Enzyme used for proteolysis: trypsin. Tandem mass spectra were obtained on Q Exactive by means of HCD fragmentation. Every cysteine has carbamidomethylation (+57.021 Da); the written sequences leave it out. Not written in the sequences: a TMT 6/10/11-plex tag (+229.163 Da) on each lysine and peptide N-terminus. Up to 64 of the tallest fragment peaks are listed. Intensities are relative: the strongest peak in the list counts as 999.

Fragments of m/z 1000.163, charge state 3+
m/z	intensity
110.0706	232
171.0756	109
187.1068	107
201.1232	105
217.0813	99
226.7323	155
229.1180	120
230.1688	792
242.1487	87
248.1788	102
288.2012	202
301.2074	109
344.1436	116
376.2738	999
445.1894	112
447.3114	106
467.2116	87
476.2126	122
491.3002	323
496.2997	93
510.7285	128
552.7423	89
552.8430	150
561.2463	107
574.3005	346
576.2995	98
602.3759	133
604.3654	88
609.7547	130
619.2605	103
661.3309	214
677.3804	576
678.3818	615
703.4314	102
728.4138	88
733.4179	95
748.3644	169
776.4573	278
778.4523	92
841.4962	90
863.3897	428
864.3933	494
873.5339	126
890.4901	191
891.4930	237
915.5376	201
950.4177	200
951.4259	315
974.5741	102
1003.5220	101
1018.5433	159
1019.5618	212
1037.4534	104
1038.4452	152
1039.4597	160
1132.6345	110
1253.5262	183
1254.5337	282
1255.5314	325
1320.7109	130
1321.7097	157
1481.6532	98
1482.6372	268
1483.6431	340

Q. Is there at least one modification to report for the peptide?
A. The answer is no.

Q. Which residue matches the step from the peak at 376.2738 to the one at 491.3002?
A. The gap is 115.0264, which matches aspartate (D), residue mass 115.0269.

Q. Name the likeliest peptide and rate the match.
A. ASGESSDSSTDLDVVSTIQNVWDK (0.99)

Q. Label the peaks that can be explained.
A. y1 376.2738, y2 491.3002, y3 677.3804, y5 890.4901, y6 1018.5433, b1 301.2074, b4 574.3005, b5 661.3309, b6 748.3644, b7 863.3897, b8 950.4177, b9 1037.4534, b11 1253.5262, internal-DLD 344.1436, internal-TDLD 445.1894, intact tag 230.1688, b11 M+1 1254.5337, b11 M+2 1255.5314

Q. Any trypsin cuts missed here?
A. None were missed.

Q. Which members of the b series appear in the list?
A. b1, b4, b5, b6, b7, b8, b9 and b11.

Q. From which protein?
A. Protein CURVATURE THYLAKOID 1C, chloroplastic (CURT1C, Q9M812), residues 56 to 79; the same sequence is also encoded elsewhere (other genes: 1).